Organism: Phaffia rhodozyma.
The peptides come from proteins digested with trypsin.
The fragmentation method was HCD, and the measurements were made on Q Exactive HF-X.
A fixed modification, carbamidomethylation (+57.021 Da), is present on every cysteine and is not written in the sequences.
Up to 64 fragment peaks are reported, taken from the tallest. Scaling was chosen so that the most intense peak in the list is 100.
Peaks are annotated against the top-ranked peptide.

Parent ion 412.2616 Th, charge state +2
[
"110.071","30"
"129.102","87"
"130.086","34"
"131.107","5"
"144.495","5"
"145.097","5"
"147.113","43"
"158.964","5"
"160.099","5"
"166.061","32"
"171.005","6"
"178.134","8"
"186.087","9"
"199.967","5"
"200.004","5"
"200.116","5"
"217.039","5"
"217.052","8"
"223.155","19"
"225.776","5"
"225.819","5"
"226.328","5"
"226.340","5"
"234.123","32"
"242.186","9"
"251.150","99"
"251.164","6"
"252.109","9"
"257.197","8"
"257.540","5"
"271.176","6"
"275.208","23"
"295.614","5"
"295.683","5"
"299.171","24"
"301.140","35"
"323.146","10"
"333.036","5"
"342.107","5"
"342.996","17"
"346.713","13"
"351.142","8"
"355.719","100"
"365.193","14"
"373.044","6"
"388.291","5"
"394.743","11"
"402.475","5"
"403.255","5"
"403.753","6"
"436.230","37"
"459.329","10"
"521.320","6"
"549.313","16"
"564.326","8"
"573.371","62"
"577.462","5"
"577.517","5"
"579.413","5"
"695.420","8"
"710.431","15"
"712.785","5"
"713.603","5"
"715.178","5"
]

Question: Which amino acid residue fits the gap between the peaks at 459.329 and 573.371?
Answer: The spacing comes out at 114.042. That corresponds to asparagine (N), residue mass 114.043.

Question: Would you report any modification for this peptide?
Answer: The answer is no.

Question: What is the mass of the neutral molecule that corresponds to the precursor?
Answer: 822.509 Da; that is (m/z − 1.00728) times 2.

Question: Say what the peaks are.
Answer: 147.11 -> y1+ +K, 275.21 -> y2+ +K, 388.29 -> y3+ +L, 459.33 -> y4+ +A, 573.37 -> y5+ +N, 710.43 -> y6+ +H, 355.72 -> y6++, 251.15 -> b2+ +LH, 365.19 -> b3+ +N, 436.23 -> b4+ +A, 549.31 -> b5+ +L, 129.10 -> y1-H2O+, 130.09 -> y1-NH3+, 257.20 -> y2-H2O+, 223.16 -> a2+, 521.32 -> a5+, 403.26 -> p-H2O++, 186.09 -> int(NA), 242.19 -> int(LK), 252.11 -> int(HN), 299.17 -> int(NAL), 323.15 -> int(HNA), 110.07 -> imm H

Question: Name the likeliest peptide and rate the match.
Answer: LHNALKK (99%)

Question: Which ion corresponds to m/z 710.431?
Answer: m/z 710.431 = y6+; the last 6 residues (HNALKK), charge 1+.